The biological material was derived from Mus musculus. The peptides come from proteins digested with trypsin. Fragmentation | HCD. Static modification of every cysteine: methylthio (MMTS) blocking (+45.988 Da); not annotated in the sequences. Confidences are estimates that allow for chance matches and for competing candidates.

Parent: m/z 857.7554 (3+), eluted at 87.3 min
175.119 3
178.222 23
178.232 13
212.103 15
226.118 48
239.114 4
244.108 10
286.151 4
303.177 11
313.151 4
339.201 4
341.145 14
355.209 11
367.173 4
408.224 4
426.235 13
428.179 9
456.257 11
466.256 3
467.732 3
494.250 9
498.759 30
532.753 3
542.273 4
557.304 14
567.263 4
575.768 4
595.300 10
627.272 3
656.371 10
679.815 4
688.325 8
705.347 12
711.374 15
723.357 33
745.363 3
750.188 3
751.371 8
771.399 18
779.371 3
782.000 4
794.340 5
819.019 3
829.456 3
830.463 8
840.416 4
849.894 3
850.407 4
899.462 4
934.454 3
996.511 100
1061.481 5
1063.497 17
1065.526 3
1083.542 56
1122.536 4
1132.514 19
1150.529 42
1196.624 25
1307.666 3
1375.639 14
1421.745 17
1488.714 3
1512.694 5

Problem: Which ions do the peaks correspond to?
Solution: y3 +HAK 355.209; y4 +T 456.257; y5 +T 557.304; y6 +V 656.371; y7 +D 771.399; y8 +Q 899.462; y9 +P 996.511; y9++ 498.759; y10 +S 1083.542; y10++ 542.273; y11 +L 1196.624; y13 +PQ 1421.745; y13++ 711.374; b2 +GW 244.108; b4 +IH 494.250; b5 +T 595.300; b6 +Q 723.357; b8 +PN 934.454; b8++ 467.732; b9 +E 1063.497; b10 +S 1150.529; b10++ 575.768; b12 +PQ 1375.639; b12++ 688.325; b13 +L 1488.714; y10-H2O 1065.526; y12-NH3 1307.666; b6-H2O 705.347; b10-H2O 1132.514; b12-NH3++ 679.815; b14-H2O++ 779.371; a4 466.256; a10 1122.536; internal PN 212.103; internal QP 226.118; internal HT 239.114; internal SPQ 313.151; internal PQL 339.201; internal PNE 341.145; internal HTQ 367.173; internal SPQL 426.235; internal PNES 428.179

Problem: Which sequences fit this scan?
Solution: GWIHTQPNESPQLSPQDVTTHAK, 0.99

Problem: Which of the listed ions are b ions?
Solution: b2, b4, b5, b6, b8, b9, b10, b12 and b13.